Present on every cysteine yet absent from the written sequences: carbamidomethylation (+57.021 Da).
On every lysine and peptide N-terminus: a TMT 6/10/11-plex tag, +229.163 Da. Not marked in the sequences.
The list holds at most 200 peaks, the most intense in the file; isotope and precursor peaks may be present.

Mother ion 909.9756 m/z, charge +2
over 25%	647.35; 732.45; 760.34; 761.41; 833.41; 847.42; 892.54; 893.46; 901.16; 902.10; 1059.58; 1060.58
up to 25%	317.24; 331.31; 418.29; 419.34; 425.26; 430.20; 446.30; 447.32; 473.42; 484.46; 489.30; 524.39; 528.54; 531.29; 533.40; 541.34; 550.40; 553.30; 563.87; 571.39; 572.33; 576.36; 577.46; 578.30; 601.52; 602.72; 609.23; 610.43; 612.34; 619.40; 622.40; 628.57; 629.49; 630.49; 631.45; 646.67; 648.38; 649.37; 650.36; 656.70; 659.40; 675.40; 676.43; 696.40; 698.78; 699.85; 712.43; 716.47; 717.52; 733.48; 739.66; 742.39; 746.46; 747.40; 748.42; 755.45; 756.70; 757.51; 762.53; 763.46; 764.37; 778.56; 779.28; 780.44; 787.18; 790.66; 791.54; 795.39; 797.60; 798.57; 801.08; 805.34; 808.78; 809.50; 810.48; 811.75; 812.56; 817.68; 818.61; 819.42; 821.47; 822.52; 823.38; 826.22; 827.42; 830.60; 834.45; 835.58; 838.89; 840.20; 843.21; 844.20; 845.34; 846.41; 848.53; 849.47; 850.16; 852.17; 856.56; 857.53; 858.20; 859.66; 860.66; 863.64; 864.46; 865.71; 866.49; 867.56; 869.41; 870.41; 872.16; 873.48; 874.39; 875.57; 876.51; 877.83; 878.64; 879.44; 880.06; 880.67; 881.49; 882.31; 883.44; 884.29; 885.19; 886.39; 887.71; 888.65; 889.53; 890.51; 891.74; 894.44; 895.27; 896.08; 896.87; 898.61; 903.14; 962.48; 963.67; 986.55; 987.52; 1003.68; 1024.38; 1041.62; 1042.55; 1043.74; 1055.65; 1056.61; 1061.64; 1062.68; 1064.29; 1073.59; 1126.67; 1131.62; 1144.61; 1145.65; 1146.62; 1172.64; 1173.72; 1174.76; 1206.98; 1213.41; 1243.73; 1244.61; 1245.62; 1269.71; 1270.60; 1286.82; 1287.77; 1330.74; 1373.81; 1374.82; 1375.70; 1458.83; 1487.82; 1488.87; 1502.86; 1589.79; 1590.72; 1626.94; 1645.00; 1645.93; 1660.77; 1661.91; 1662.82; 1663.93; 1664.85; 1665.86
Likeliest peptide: SESNLPESAVSQSVR
Match probability: 99%
Alternatives: none found
Modified residues: only the fixed ones
Share of listed intensity explained: 43%
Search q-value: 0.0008
From protein: Cyanobacterial aminoacyl-tRNA synthetase CAAD domain-containing protein (Synpcc7942_1832, Q31M57)
Residues: 3-17
Peptide ends: one end was not made by the enzyme
Residues whose order the peaks leave open: S13-R15
Identified fragments: 489.30 -> y4; 576.36 -> y5; 675.40 -> y6; 746.46 -> y7; 833.41 -> y8; 962.48 -> y9; 1059.58 -> y10; 1172.64 -> y11; 1286.82 -> y12; 1373.81 -> y13; 1502.86 -> y14; 317.24 -> b1; 446.30 -> b2; 533.40 -> b3; 647.35 -> b4; 760.34 -> b5; 857.53 -> b6; 986.55 -> b7; 1073.59 -> b8; 1144.61 -> b9; 1243.73 -> b10; 1330.74 -> b11; 1458.83 -> b12; 1042.55 -> y10-NH3; 1269.71 -> y12-NH3; 629.49 -> b4-H2O; 742.39 -> b5-H2O; 1055.65 -> b8-H2O; 1126.67 -> b9-H2O; 1626.94 -> b14-H2O; 418.29 -> a2; 619.40 -> a4; 732.45 -> a5; 901.16 -> precursor-H2O 2+; 447.32 -> b2 iso1; 577.46 -> y5 iso1; 630.49 -> b4-H2O iso1; 648.38 -> b4 iso1; 761.41 -> b5 iso1; 834.45 -> y8 iso1; 963.67 -> y9 iso1; 987.52 -> b7 iso1; 1043.74 -> y10-NH3 iso1; 1060.58 -> y10 iso1; 1145.65 -> b9 iso1; 1173.72 -> y11 iso1; 1244.61 -> b10 iso1; 1270.60 -> y12-NH3 iso1; 1287.77 -> y12 iso1; 1374.82 -> y13 iso1

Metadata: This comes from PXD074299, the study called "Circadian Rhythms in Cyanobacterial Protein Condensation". The sample comes from Synechococcus elongatus PCC 7942 = FACHB-805. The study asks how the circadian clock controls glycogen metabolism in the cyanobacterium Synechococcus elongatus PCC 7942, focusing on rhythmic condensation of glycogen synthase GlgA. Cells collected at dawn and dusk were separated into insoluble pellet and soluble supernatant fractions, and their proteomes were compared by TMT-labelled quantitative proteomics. Conditions of this sample: strain: PCC 7942; time: dawn; extract: insoluble pellet fraction. Enzyme used for proteolysis: trypsin. The fragmentation method was CID, and the measurements were made on Orbitrap Fusion Lumos. Low-resolution MS/MS; allow 0.5 m/z on fragment masses.